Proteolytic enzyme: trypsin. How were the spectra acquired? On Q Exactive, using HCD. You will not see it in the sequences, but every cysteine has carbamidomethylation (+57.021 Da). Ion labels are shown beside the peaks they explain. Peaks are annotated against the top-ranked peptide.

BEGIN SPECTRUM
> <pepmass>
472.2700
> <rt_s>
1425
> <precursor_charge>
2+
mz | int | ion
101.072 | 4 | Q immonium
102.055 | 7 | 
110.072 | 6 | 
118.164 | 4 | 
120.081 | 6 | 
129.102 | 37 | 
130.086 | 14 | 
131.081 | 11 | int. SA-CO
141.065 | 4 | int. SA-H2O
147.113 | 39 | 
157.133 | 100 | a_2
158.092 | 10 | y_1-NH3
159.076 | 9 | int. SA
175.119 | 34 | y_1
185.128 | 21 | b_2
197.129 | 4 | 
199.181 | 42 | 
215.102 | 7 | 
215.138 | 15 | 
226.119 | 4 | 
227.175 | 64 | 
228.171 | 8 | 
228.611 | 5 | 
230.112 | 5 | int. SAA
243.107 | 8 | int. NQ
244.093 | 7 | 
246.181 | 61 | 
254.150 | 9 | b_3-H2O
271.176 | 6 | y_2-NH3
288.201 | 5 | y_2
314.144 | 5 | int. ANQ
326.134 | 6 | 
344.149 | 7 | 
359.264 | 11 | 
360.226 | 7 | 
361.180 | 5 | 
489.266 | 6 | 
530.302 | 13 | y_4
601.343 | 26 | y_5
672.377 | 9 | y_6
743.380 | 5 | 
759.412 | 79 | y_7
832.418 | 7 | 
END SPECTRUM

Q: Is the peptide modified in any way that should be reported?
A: No, there is none to report.

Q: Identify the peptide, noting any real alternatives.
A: AISAANQIR
Confidence in the match: confident